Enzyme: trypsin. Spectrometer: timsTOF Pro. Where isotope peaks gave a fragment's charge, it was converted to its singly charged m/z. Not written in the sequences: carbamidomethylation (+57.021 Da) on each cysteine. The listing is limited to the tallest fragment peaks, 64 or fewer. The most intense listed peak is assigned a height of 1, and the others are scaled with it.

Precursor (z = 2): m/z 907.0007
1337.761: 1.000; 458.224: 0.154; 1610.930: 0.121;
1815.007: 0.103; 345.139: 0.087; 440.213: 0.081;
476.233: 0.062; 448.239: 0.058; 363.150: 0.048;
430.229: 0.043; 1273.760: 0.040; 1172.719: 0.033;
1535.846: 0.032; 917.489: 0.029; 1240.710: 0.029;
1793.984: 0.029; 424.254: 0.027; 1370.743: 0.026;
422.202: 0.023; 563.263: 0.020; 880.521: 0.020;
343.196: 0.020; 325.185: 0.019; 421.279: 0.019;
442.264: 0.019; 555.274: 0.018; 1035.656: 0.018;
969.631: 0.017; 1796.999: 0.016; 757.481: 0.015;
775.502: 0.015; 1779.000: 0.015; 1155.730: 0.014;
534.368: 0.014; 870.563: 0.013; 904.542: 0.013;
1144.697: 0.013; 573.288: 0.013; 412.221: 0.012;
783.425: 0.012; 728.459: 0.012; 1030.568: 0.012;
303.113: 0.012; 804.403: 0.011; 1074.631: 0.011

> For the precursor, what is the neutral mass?
M = (m/z − 1.00728) × 2 = 1811.987 Da.

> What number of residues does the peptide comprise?
16 residues in total.

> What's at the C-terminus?
Methionine, symbol M.

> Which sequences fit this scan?
TSSSIPPIILLQFLHM[Oxidation], 98%

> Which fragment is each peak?
y2 = 303.113, b4-H2O = 345.139, b4 = 363.150, internal-IPPI = 421.279, a5 = 448.239, b5-H2O = 458.224, b5 = 476.233, b6-H2O = 555.274, y4 = 563.263, b6 = 573.288, b8 = 783.425, y6 = 804.403, y7 = 917.489, y8 = 1030.568, y10 = 1240.710, y11-CH4SO = 1273.760, y11 = 1337.761

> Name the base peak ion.
m/z 1337.761, ion y11, the last 11 residues (PPIILLQFLHM), charge 1+.

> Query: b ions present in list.
b4, b5, b6 and b8.